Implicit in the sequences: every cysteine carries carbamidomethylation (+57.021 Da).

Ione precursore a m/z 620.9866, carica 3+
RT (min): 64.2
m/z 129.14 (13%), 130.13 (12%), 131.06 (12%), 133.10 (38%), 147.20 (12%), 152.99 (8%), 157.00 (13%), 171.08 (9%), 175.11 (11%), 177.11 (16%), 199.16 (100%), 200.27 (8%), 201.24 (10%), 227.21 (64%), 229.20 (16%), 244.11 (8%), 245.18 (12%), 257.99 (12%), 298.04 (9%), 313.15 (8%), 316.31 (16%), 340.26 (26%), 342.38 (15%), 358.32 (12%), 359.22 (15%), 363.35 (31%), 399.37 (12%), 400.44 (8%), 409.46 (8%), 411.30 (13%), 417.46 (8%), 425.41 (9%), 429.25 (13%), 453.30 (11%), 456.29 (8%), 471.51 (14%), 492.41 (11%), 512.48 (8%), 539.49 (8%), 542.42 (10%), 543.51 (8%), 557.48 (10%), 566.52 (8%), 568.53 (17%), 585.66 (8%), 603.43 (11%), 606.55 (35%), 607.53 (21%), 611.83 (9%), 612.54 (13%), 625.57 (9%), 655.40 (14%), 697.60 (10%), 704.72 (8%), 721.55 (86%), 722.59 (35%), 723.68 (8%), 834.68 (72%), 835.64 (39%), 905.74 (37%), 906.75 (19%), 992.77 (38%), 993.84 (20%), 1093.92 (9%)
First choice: ILLLDEATSALDNESEK
P(correct): 0.99
Close rivals: none found
Elemental formula: C79H133N19O32; Share of listed intensity explained: 54%; Cleavages seen: 12 of 16; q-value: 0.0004
Assignments:
mz,ion
147.20,y(1)
199.16,a(2)
227.21,b(2)
363.35,y(3)
453.30,y(8)(2+) or b(4)
492.41,y(4)
568.53,b(5)
606.55,y(5)
697.60,b(6)
721.55,y(6)
722.59,y(6) isotope
834.68,y(7)
835.64,y(7) isotope
905.74,y(8)
906.75,y(8) isotope
992.77,y(9)
993.84,y(9) isotope
1093.92,y(10)

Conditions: Organism: Sus scrofa domesticus. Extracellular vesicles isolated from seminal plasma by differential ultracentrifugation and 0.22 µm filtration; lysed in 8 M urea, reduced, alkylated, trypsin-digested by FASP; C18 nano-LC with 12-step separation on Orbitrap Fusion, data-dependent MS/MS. Proteolytic enzyme: trypsin. Instrument used: Orbitrap Fusion. Fragmentation used: HCD. Low-resolution MS/MS; allow 0.5 m/z on fragment masses.